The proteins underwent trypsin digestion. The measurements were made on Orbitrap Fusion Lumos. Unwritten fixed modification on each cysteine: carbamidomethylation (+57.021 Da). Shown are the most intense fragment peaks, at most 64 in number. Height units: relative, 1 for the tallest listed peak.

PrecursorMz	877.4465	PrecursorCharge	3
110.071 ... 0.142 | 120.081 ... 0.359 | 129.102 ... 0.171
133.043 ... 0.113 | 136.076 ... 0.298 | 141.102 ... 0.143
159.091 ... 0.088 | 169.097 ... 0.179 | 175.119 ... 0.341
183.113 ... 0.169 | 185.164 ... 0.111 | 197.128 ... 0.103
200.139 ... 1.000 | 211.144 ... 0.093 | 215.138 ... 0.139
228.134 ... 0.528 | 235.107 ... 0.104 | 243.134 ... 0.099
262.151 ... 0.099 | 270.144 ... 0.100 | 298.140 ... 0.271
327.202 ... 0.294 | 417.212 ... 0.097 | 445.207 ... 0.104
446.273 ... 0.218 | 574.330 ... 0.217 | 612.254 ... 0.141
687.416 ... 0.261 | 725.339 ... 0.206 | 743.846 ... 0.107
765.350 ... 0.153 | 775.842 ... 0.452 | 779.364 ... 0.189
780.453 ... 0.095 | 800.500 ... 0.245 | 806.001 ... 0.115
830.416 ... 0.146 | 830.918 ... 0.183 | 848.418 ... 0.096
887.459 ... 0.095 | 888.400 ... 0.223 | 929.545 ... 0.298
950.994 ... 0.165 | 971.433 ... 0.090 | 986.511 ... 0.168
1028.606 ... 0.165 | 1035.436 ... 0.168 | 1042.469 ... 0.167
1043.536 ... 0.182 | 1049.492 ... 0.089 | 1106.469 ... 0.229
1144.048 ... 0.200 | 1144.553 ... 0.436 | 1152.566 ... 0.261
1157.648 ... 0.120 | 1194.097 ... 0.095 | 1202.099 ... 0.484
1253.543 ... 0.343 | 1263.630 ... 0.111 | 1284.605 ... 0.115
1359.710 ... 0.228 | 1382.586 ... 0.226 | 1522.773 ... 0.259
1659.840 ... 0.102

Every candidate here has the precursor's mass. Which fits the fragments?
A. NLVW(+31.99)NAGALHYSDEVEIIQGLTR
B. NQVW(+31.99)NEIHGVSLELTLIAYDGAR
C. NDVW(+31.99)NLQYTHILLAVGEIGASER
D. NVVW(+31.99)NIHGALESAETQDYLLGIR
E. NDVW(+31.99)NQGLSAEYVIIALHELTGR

A
How many b and y ions match? 19 for A, 1 for B, 1 for C, 1 for D and 2 for E.

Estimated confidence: good
Fragment matches:
  200.14 a2+
  228.13 b2+
  1202.10 y21++
  1144.55 y20-NH3++ 13C
  175.12 y1+
  136.08 imm. Y
  929.55 y8+
  327.20 b3+
  1152.57 y20++
  687.42 y6+
  1522.77 y13+
  800.50 y7+
  1359.71 y12+
  446.27 y4+
  574.33 y5+
  1144.05 y20-NH3++
  830.92 y14++ 13C
  1043.54 y19++
  986.51 y18++
  950.99 y17++
  1028.61 y9+
  830.42 y14++
  110.07 imm. H
  215.14 int(LT)
  1157.65 y10+
  197.13 int(LT-H2O)
  1659.84 y14+
  243.13 int(EI)
  159.09 imm. W